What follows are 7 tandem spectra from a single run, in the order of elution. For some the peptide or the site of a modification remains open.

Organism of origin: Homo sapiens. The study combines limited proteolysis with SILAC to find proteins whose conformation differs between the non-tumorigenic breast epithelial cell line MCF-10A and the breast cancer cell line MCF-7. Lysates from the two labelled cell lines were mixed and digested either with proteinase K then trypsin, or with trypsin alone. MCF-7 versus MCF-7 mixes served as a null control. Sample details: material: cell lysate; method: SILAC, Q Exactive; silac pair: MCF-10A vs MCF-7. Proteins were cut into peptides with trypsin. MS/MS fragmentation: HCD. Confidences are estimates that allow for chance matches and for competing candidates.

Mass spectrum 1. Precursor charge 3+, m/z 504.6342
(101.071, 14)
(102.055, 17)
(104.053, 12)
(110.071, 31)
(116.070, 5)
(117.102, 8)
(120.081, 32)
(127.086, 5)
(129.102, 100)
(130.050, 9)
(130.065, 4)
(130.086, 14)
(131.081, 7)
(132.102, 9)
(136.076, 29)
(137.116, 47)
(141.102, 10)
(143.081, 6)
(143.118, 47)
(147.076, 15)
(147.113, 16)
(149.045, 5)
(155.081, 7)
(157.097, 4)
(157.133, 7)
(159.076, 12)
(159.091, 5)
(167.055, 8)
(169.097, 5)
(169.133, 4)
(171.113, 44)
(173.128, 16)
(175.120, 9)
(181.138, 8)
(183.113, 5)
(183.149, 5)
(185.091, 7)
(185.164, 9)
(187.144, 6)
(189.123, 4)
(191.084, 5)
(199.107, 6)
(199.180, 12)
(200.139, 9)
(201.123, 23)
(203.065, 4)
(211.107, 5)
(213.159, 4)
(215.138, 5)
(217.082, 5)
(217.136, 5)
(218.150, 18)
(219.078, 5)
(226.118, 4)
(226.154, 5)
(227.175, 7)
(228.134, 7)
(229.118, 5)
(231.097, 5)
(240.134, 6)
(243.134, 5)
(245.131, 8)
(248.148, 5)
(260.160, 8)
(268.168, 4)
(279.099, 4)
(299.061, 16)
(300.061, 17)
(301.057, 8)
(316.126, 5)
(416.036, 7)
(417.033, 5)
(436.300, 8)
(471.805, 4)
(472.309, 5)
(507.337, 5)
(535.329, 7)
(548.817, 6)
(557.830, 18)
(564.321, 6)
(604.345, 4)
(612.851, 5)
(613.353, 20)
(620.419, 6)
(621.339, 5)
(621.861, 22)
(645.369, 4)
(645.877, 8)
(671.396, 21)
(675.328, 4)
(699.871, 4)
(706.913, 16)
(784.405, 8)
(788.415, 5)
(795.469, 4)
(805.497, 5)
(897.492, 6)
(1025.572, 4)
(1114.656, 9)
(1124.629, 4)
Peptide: VAVQGDVVRELKAK
Reliability: near certain, 99%
Close rivals: -
Peak assignments:
147.11,y1
218.15,y2
471.81,y8^2
1114.66,y10
557.83,y10^2
621.86,y11^2
671.40,y12^2
706.91,y13^2
171.11,b2
129.10,y1-18
130.09,y1-17
200.14,y2-18
201.12,y2-17
612.85,y11-18^2
613.35,y11-17^2
143.12,a2
101.07,Q immonium
102.06,E immonium

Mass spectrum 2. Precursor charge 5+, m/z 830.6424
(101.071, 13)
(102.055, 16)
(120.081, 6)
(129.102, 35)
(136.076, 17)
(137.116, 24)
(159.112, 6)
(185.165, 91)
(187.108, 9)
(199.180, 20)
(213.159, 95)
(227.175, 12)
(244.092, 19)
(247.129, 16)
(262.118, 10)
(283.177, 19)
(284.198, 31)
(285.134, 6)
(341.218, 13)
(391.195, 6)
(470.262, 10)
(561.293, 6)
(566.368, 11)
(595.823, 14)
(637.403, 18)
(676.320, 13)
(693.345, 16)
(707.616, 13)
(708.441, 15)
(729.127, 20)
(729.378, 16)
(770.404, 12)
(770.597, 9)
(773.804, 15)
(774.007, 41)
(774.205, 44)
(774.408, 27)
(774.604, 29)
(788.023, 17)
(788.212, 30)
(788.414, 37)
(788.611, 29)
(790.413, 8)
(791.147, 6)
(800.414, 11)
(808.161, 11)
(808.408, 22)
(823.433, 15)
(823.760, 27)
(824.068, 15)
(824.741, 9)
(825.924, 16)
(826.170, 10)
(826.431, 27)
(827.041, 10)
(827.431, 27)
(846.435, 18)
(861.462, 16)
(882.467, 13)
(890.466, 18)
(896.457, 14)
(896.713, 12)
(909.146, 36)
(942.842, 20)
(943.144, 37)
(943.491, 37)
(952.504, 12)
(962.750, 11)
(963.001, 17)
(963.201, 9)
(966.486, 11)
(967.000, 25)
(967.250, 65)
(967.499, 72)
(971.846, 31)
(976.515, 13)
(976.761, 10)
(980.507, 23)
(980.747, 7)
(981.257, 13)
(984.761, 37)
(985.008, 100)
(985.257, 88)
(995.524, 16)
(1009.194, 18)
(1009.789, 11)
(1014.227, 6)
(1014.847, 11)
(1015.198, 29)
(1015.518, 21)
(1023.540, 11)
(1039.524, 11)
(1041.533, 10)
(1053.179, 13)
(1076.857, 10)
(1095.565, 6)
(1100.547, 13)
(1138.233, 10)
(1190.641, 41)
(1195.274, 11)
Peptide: IVAPGKGILAADESTGSIAKRLQSIGTENTEENRRFYR with an M+1 precursor
Reliability: likely, 80%
Close rivals: IVAPGKGILAADESTGSIAKRLQSIGTENTEEN[Deamidated]RRFYR (long shot, 5%)
Peak assignments for the leading candidate:
823.43,y20^3
909.15,y23^3
942.84,y24^3
971.85,y25^3
1014.85,y26^3
1053.18,y27^3
1076.86,y28^3
1100.55,y29^3
1138.23,y30^3
773.80,y35^5
213.16,b2
284.20,b3
566.37,b6
185.17,a2
827.04,prec-17^5
101.07,Q immonium
102.06,E immonium
120.08,F immonium
136.08,Y immonium
774.01,y35^5 M+1
774.21,y35^5 M+2
774.41,y35^5 M+3
823.76,y20^3 M+1

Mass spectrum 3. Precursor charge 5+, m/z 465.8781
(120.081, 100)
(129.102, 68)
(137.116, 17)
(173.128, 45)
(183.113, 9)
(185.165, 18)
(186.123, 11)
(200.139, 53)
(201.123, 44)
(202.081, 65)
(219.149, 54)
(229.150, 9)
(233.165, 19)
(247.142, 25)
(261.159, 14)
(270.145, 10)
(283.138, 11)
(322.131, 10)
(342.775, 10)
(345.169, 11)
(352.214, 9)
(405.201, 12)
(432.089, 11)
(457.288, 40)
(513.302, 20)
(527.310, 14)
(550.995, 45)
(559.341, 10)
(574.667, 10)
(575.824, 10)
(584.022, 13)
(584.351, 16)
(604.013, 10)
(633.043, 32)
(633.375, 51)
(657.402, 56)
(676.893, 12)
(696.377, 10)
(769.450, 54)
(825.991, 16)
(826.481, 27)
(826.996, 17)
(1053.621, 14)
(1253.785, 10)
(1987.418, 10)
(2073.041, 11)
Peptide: LSNIFVIGKGNKPWISLPRGK with an M+1 precursor
Reliability: very likely, 90%
Close rivals: -
Peak assignments:
457.29,y4
229.15,y4^2
657.40,y6
1053.62,y9
527.31,y9^2
676.89,y12^2
769.45,y14^2
513.30,y14^3
825.99,y15^2
551.00,y15^3
584.02,y16^3
633.04,y17^3
201.12,b2
129.10,y1-18
186.12,y2-18
183.11,b2-18
826.48,b8-18
173.13,a2
202.08,int. SN
219.15,int. FV-28
233.17,int. IF-28
247.14,int. FV
261.16,int. IF
120.08,F immonium
584.35,y16^3 M+1
633.38,y17^3 M+1

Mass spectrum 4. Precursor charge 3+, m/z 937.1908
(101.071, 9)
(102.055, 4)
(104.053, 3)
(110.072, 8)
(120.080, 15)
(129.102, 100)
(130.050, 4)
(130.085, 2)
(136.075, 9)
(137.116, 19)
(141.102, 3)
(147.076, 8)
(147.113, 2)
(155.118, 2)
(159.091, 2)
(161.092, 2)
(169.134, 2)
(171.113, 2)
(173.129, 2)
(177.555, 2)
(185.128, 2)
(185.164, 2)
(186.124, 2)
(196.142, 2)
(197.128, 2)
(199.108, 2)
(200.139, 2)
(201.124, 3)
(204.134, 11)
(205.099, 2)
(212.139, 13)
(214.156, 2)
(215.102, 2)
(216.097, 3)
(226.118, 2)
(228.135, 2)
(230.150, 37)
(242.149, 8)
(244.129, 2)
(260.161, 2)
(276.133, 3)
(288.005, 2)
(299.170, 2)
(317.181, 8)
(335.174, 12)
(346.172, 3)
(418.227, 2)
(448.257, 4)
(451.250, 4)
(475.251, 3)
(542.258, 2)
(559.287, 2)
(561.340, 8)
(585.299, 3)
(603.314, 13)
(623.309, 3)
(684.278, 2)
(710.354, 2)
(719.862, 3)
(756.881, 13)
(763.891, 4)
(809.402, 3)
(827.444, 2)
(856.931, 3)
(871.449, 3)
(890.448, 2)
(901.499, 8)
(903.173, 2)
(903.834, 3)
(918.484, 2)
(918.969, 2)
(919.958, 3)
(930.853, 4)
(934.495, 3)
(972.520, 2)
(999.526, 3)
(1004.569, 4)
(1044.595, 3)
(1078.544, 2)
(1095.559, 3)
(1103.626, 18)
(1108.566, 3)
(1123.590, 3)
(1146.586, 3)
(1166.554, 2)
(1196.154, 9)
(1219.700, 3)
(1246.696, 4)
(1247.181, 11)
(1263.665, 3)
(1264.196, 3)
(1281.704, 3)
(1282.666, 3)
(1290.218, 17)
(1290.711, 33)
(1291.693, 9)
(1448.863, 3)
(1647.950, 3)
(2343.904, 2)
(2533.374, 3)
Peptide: TKSTGGAPTFNVTVTKTDKTLVLLMGK with an M+1 precursor
Reliability: very likely, 90%
Close rivals: -
Peak assignments:
147.11,y1
204.13,y2
335.17,y3
448.26,y4
561.34,y5
1647.95,y15
1004.57,y18^2
1103.63,y20^2
1196.15,y23^2
1246.70,y24^2
1290.22,y25^2
903.17,y26^3
230.15,b2
317.18,b3
418.23,b4
475.25,b5
603.31,b7
129.10,y1-18
130.09,y1-17
186.12,y2-18
1281.70,y25-17^2
212.14,b2-18
299.17,b3-18
585.30,b7-18
623.31,b13-17^2
930.85,prec-18^3
216.10,int. TGG
226.12,int. GAP
559.29,int. PTFNV
104.05,M immonium
120.08,F immonium
1290.71,y25^2 M+1

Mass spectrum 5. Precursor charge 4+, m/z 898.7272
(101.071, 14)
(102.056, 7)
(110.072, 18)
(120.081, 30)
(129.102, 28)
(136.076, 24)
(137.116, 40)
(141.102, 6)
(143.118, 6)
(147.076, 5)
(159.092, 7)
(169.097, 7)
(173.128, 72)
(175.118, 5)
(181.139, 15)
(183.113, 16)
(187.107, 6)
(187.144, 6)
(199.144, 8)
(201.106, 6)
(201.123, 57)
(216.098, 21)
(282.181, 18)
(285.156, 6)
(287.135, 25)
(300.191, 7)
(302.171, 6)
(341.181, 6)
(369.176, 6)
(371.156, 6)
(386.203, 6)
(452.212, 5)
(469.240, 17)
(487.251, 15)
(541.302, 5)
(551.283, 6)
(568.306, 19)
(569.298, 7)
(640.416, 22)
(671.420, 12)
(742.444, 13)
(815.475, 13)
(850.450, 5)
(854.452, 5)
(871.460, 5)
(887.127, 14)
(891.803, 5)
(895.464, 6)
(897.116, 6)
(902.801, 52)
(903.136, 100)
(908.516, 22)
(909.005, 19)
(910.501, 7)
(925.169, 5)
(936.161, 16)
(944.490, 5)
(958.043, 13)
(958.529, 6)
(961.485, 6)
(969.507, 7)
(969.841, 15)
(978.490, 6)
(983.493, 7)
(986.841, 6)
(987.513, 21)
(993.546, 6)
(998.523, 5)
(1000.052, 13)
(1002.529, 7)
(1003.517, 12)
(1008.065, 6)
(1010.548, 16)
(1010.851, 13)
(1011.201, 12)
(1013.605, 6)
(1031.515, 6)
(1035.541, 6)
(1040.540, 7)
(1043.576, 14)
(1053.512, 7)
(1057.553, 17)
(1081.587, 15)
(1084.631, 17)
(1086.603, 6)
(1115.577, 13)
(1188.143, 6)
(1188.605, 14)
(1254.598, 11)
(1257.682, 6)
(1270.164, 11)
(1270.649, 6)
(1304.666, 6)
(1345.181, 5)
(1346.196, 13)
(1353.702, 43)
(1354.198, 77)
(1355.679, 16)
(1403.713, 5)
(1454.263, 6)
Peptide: TVTNAVVTVPAYFNDSQRQATKDAGTIAGLNVLR with an M+1 precursor
Reliability: likely, 75%
Close rivals: TVTNAVVTVPAYFN[Deamidated]DSQRQATKDAGTIAGLNVLR (long shot, 15%)
Peak assignments for the leading candidate:
175.12,y1
671.42,y6
742.44,y7
1013.61,y10
1084.63,y11
1000.05,y19^2
1057.55,y20^2
1353.70,y25^2
902.80,y25^3
969.51,y27^3
1002.53,y28^3
1035.54,y29^3
201.12,b2
302.17,b3
487.25,b5
1345.18,y25-17^2
183.11,b2-18
469.24,b5-18
568.31,b6-18
569.30,b6-17
173.13,a2
282.18,int. VVT-18
285.16,int. NAV
287.14,int. TNA
300.19,int. VVT
386.20,int. VTNA
101.07,Q immonium
120.08,F immonium
136.08,Y immonium
903.14,y25^3 M+1
969.84,y27^3 M+1
1354.20,y25^2 M+1

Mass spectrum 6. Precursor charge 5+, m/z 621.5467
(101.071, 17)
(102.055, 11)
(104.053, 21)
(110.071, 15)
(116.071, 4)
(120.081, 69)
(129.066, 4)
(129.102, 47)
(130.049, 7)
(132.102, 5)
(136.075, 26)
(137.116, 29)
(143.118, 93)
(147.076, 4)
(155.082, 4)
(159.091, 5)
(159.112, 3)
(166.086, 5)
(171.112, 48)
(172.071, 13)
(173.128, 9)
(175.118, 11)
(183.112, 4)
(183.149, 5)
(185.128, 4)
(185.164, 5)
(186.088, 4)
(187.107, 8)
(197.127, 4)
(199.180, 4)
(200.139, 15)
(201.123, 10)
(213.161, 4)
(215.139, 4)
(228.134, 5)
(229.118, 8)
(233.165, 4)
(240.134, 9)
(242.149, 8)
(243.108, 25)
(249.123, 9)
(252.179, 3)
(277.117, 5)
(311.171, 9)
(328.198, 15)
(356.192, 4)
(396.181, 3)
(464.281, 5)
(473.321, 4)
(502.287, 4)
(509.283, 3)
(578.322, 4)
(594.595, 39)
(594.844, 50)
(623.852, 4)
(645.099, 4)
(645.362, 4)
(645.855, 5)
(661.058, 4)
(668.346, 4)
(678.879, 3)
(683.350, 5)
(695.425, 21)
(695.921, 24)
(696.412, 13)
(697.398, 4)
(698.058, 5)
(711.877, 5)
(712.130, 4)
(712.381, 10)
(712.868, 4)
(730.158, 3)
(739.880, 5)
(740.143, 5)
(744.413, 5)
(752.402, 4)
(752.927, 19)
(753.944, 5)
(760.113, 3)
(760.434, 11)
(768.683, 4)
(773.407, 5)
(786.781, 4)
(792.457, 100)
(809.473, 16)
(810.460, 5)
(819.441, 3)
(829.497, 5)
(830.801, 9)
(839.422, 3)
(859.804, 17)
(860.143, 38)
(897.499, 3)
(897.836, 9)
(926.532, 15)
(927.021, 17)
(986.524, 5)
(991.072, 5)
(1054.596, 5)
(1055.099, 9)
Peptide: AVAGNISDPGLQKSFLDSGYRILGAVAKVR with an M+1 precursor
Reliability: very likely, 90%
Close rivals: -
Peak assignments:
175.12,y1
473.32,y4
695.43,y13^2
752.93,y14^2
502.29,y14^3
809.47,y15^2
926.53,y17^2
1054.60,y19^2
760.11,y21^3
792.46,y22^3
830.80,y23^3
859.80,y24^3
897.50,y25^3
171.11,b2
242.15,b3
744.41,y14-17^2
396.18,b5-17
143.12,a2
228.13,int. VAG
243.11,int. AGN
356.19,int. AGNI
101.07,Q immonium
120.08,F immonium
136.08,Y immonium
695.92,y13^2 M+1
860.14,y24^3 M+1
897.84,y25^3 M+1
1055.10,y19^2 M+1

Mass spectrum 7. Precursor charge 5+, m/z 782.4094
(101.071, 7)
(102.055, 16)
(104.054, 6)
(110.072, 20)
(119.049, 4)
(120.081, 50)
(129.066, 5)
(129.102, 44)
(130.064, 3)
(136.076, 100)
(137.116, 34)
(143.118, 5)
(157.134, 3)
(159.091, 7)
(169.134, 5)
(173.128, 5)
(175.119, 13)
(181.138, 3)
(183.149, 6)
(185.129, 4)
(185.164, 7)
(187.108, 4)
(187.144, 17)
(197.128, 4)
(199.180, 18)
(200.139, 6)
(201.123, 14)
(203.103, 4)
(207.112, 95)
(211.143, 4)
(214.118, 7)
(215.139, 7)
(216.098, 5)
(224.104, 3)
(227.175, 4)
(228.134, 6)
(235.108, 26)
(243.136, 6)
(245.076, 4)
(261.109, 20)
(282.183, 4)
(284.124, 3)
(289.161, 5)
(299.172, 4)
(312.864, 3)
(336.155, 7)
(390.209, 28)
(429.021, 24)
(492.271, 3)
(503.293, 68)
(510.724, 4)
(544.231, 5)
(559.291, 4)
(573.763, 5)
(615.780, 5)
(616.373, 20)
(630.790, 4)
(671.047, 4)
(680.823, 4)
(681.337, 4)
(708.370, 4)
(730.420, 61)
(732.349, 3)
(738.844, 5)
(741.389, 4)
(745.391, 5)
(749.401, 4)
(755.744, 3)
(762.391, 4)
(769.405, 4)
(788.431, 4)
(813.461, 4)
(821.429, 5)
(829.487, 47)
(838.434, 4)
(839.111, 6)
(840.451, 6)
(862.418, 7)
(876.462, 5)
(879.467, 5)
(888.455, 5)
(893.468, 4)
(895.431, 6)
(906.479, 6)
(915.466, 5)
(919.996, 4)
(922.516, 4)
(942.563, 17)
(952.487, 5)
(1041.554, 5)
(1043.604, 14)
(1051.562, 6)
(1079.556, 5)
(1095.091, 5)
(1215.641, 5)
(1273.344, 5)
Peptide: AYTNFDAERDALNIETAIKTKGVDEVTIVNILTNR
Reliability: very likely, 90%
Close rivals: -
Peak assignments:
175.12,y1
289.16,y2
390.21,y3
503.29,y4
616.37,y5
730.42,y6
829.49,y7
942.56,y8
235.11,b2
336.16,b3
207.11,a2
157.13,int. AL-28
173.13,int. VT-28
185.13,int. AL
187.14,int. TI-28
197.13,int. TI-18
199.18,int. IL-28
200.14,int. LN-28
201.12,int. VT
214.12,int. VN
215.14,int. TI
216.10,int. TN
227.18,int. IL
228.13,int. LN
243.14,int. IE
245.08,int. DE
299.17,int. ALN
102.06,E immonium
120.08,F immonium
136.08,Y immonium